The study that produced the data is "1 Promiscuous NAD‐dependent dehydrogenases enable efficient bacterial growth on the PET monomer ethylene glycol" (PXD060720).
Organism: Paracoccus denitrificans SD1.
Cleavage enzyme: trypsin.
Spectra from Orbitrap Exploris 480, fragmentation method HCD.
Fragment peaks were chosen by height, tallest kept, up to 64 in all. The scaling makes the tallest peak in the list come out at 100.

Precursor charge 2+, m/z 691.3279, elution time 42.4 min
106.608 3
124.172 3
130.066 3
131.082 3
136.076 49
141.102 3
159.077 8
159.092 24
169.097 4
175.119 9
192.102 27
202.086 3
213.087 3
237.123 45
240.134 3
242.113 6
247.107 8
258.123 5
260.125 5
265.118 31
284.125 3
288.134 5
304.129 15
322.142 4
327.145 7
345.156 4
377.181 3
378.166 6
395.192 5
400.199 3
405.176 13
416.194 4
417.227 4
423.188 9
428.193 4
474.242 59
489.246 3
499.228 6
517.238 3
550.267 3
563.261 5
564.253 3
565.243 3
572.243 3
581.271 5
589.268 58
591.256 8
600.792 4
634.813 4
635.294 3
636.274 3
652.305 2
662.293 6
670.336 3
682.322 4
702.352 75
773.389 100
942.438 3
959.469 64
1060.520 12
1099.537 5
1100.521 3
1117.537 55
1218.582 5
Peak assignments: y(8) = 773.389, y(7) = 702.352, y(9) = 959.469, y(5) = 474.242, y(6) = 589.268, y(11) = 1117.537, immonium Y = 136.076, a(2) = 237.123, b(2) = 265.118, immonium W = 159.092, b(3)-H2O = 304.129, b(4)-H2O = 405.176, y(10) = 1060.520, b(4) = 423.188, y(1) = 175.119, b(5)-H2O = 591.256, b(2)-H2O = 247.107, TG internal = 159.077, GTW-H2O internal = 327.145, TGT-H2O internal = 242.113, b(6)-H2O = 662.293, y(12) = 1218.582, WA internal = 258.123, a(4) = 395.192, y(11)-H2O = 1099.537, TGT internal = 260.125, TW internal = 288.134, GTWA internal = 416.194, GTW internal = 345.156, y(12)-H2O++ = 600.792, prec-H2O++ = 682.322, b(3) = 322.142, y(11)-NH3 = 1100.521, y(9)-NH3 = 942.438, y(11)-H2O++ = 550.267, TG-CO internal = 131.082, y(6)-NH3 = 572.243
Candidate: YTGTWALDGGNAR, very high
PTMs: none | Backbone bonds with an ion: 9 of 12 | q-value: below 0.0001 | Species: Paracoccus denitrificans | Residues whose order the peaks leave open: G9-A12